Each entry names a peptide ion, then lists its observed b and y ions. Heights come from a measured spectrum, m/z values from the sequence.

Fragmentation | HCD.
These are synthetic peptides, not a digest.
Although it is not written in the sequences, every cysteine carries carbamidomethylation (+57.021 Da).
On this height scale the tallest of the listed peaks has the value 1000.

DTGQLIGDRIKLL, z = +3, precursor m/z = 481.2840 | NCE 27
    132.102; 70 <y1>
    217.082; 420 <b2>
    245.186; 130 <y2>
    321.737; 20 <y5^2>
    373.281; 30 <y3>
    402.162; 40 <b4>
    407.761; 260 <y7^2>
    464.303; 340 <y8^2>
    515.246; 30 <b5>
    520.845; 460 <y9^2>
    584.874; 120 <y10^2>
    613.385; 1000 <y11^2>
    642.466; 20 <y5>
    655.875; 30 <b12^2>
    663.909; 30 <y12^2>
    757.493; 20 <y6>
    814.515; 200 <y7>
    927.599; 110 <y8>
    1040.683; 60 <y9>

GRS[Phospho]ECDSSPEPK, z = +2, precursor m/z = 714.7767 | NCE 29
    147.113; 20 <y1>
    214.130; 40 <b2>
    244.166; 1000 <y2>
    381.128; 50 <b3>
    470.261; 180 <y4>
    557.293; 50 <y5>
    644.325; 190 <y6>
    759.352; 30 <y7>
    785.228; 200 <b6>
    872.260; 30 <b7>
    919.383; 50 <y8>
    959.292; 80 <b8>
    1048.425; 60 <y9>
    1185.388; 660 <b10>
    1215.424; 30 <y10>

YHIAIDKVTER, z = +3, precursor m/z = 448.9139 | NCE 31
    175.119; 300 <y1>
    203.108; 10 <y3^2>
    252.642; 50 <y4^2>
    301.130; 900 <b2>
    304.162; 90 <y2>
    316.690; 160 <y5^2>
    374.203; 110 <y6^2>
    405.209; 1000 <y3>
    414.214; 310 <b3>
    421.232; 10 <b7^2>
    430.745; 190 <y7^2>
    466.264; 440 <y8^2>
    470.766; 20 <b8^2>
    485.251; 250 <b4>
    504.278; 770 <y4>
    522.806; 550 <y9^2>
    591.336; 180 <y10^2>
    598.335; 110 <b5>
    632.373; 180 <y5>
    713.362; 130 <b6>
    747.400; 210 <y6>
    841.457; 40 <b7>
    860.484; 90 <y7>
    931.521; 100 <y8>
    1044.605; 10 <y9>

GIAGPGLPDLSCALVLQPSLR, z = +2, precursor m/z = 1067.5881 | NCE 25
    171.113; 10 <b2>
    175.119; 20 <y1>
    299.171; 20 <b4>
    396.224; 80 <b5>
    453.246; 110 <b6>
    472.288; 490 <y4>
    566.330; 520 <b7>
    600.346; 180 <y5>
    713.430; 190 <y6>
    778.409; 10 <b9>
    784.927; 90 <y14^2>
    812.499; 100 <y7>
    841.469; 20 <y15^2>
    891.493; 30 <b10>
    918.506; 330 <y17^2>
    925.583; 40 <y8>
    947.017; 320 <y18^2>
    978.525; 20 <b11>
    982.535; 110 <y19^2>
    996.620; 30 <y9>
    1156.651; 60 <y10>
    1209.593; 10 <b13>
    1243.683; 120 <y11>
    1322.677; 30 <b14>
    1356.767; 50 <y12>
    1421.746; 70 <b15>
    1471.794; 20 <y13>
    1534.830; 40 <b16>
    1568.846; 1000 <y14>
    1662.888; 80 <b17>
    1681.931; 30 <y15>
    1738.952; 10 <y16>
    1836.005; 30 <y17>

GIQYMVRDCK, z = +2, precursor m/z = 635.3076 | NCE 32
    147.113; 159 <y1>
    171.113; 275 <b2>
    299.171; 435 <b3>
    307.143; 594 <y2>
    422.170; 43 <y3>
    462.235; 87 <b4>
    486.225; 87 <y7^2>
    550.255; 377 <y8^2>
    578.271; 246 <y4>
    593.275; 14 <b5>
    606.797; 43 <y9^2>
    677.340; 290 <y5>
    808.380; 565 <y6>
    848.445; 43 <b7>
    963.472; 362 <b8>
    971.444; 1000 <y7>
    1099.502; 406 <y8>
    1123.502; 43 <b9>

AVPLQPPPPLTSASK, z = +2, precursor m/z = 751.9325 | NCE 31
    268.166; 30 <b3>
    381.250; 30 <b4>
    400.729; 20 <y8^2>
    449.256; 70 <y9^2>
    497.782; 100 <y10^2>
    509.308; 50 <b5>
    666.880; 90 <y13^2>
    703.398; 20 <y7>
    800.451; 110 <y8>
    897.504; 160 <y9>
    994.557; 1000 <y10>
    1122.615; 20 <y11>

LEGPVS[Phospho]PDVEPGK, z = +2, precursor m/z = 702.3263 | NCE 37
    147.113; 180 <y1>
    204.134; 220 <y2>
    243.134; 140 <b2>
    300.155; 70 <b3>
    301.187; 1000 <y3>
    430.230; 90 <y4>
    529.298; 100 <y5>
    552.752; 40 <y10^2>
    644.325; 50 <y6>
    741.378; 230 <y7>
    908.376; 50 <y8>

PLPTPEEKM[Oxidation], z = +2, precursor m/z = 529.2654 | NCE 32
    166.053; 220 <y1>
    211.144; 360 <b2>
    294.148; 110 <y2>
    325.147; 170 <y5^2>
    375.671; 40 <y6^2>
    409.245; 20 <b4>
    423.191; 100 <y3>
    424.197; 340 <y7^2>
    480.739; 40 <y8^2>
    552.233; 30 <y4>
    649.286; 1000 <y5>
    750.334; 120 <y6>
    847.387; 700 <y7>
    960.471; 30 <y8>

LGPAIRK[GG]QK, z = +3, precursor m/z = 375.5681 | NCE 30
    147.113; 60 <y1>
    171.113; 100 <b2>
    275.171; 10 <y2>
    393.751; 110 <y5^2>
    429.269; 360 <y6^2>
    477.796; 680 <y7^2>
    506.307; 1000 <y8^2>
    517.309; 20 <y3>
    673.410; 60 <y4>
    786.494; 80 <y5>
    857.532; 110 <y6>

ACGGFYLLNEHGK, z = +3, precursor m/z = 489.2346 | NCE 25
    204.134; 50 <y2>
    232.075; 190 <b2>
    289.096; 10 <b3>
    292.643; 10 <y5^2>
    341.193; 50 <y3>
    349.185; 60 <y6^2>
    405.727; 40 <y7^2>
    470.236; 40 <y4>
    487.259; 110 <y8^2>
    493.186; 40 <b5>
    560.793; 60 <y9^2>
    584.279; 270 <y5>
    589.304; 80 <y10^2>
    617.814; 1000 <y11^2>
    656.250; 100 <b6>
    697.363; 320 <y6>
    697.830; 260 <y12^2>
    769.334; 50 <b7>
    810.447; 180 <y7>
    973.510; 80 <y8>